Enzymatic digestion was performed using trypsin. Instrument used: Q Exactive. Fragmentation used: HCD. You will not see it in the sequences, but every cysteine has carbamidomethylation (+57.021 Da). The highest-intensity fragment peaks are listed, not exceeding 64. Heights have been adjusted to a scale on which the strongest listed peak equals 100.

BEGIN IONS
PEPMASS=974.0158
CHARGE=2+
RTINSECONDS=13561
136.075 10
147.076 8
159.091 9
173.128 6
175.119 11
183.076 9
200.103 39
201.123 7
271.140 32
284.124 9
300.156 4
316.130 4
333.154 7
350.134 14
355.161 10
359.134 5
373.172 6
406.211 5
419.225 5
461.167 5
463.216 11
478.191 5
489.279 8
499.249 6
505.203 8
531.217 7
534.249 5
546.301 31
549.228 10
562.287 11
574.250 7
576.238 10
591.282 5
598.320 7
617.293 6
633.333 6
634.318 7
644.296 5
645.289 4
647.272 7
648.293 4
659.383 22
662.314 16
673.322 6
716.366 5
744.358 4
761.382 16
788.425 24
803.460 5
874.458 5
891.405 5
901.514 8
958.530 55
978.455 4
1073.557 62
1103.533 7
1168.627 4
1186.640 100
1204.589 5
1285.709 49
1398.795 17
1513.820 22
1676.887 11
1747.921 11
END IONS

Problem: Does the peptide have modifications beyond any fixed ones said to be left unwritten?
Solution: Modified: yes (deamidation on N9).

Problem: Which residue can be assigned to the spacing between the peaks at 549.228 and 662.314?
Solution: The distance between the peaks is 113.086, which fits the residue mass of leucine or isoleucine (L/I), 113.084.

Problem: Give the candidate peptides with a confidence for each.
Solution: AQAYDLVLN(deam)GLELGGGSLR [99%]

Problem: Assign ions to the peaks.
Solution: 175.12 y1, 489.28 y5, 546.30 y6, 659.38 y7, 788.43 y8, 901.51 y9, 958.53 y10, 1073.56 y11, 1186.64 y12, 1285.71 y13, 1398.80 y14, 1513.82 y15, 1676.89 y16, 1747.92 y17, 200.10 b2, 271.14 b3, 549.23 b5, 662.31 b6, 761.38 b7, 874.46 b8, 1168.63 y12-H2O, 183.08 b2-NH3, 531.22 b5-H2O, 645.29 b6-NH3, 744.36 b7-NH3, 634.32 a6, 173.13 internal SL-CO, 201.12 internal SL, 300.16 internal GLE, 350.13 internal AYD, 463.22 internal AYDL, 478.19 internal QAYD, 136.08 immonium Y

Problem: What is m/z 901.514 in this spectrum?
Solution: The peak at m/z 901.514 is y9: the last 9 residues (LELGGGSLR), charge 1+.

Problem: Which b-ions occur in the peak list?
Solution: b2, b3, b5, b6, b7 and b8.